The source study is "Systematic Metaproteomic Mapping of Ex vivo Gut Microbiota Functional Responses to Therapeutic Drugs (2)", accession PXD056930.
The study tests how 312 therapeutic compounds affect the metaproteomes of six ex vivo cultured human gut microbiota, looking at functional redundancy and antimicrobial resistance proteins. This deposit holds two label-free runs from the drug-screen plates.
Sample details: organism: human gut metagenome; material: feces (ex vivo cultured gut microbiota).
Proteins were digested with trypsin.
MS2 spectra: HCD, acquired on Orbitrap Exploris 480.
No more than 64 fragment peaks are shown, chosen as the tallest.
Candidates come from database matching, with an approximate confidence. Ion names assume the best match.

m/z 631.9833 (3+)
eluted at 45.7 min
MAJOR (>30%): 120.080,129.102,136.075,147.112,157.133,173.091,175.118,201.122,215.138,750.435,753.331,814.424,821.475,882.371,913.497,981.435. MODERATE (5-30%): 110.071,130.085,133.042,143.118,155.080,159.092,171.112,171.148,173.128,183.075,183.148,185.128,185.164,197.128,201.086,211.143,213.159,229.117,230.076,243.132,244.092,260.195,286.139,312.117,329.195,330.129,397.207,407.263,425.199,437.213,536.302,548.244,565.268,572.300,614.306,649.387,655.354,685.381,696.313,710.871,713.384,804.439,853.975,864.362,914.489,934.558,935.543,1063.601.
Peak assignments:
mz,ion
175.12,y1
437.21,y3
565.27,y4
696.31,y5
753.33,y6
882.37,y7
981.44,y8
201.12,b2
572.30,b5
685.38,b6
814.42,b7
913.50,b8
548.24,y4-NH3
864.36,y7-H2O
173.13,a2
286.14,VEG internal
120.08,F immonium
Candidate: SLKNELEVVEGMQFDR 99%
Modified residues: none
Elemental formula: C81H132N22O28S
Precursor error: -1.1 ppm
Share of listed intensity explained: 39%
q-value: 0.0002
Residues the ladder does not order: S1-L2, K3-E5, F14-D15
Further peaks fit a co-eluting peptide: EAELATLEFLK, charge 2, m/z 632.35; its peaks: y1 147.11, b2 201.09, y2 260.20, b3 330.13, y3 407.26, y4 536.30, y5 649.39, y6 750.44, y7 821.48, y8 934.56, y9 1063.60